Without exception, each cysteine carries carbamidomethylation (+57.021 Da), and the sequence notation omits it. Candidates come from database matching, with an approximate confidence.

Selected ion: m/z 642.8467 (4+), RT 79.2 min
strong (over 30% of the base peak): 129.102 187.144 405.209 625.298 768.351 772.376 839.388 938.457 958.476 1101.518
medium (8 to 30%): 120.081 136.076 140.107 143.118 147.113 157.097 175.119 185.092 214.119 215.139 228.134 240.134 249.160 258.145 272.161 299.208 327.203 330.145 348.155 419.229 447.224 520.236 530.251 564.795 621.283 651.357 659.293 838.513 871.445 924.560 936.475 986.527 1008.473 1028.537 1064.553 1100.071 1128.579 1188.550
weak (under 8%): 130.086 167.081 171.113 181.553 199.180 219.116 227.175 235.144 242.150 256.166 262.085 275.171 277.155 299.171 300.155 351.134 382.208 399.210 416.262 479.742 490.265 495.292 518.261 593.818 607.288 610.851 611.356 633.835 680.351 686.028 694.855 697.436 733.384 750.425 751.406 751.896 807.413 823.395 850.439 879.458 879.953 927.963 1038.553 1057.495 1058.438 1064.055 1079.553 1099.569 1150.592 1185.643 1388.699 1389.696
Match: TIGVAAK(+56.03)NQQITHANNTVSNFKR
Estimated confidence: 75%
Interpreted peaks: [(187.14, "a2"), (175.12, "y1"), (936.48, "y16++"), (215.14, "b2"), (651.36, "y5"), (272.16, "b3"), (120.08, "imm. F"), (1100.07, "y19++ 13C"), (1028.54, "y17++"), (1064.55, "y18++ 13C"), (694.86, "y12++"), (733.38, "y19+++"), (1099.57, "y19++"), (1150.59, "y10"), (750.43, "y6"), (927.96, "y16-NH3++"), (879.95, "y15++ 13C"), (1389.70, "y12 13C"), (1388.70, "y12"), (686.03, "y17+++"), (495.29, "b6-H2O"), (1064.06, "y18++"), (879.46, "y15++"), (1079.55, "y9"), (850.44, "b16-H2O++")]

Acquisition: Species listed for the study: Escherichia coli and Homo sapiens. Recorded for this sample: strain: A549; material: cells; treatment: no fixation; dose: 1 mM labeling reagent; time: 30 min labeling; medium: Ham's F-12K with 10% FBS. The protease here was trypsin. Precursors were fragmented using HCD; instrument: Orbitrap Eclipse.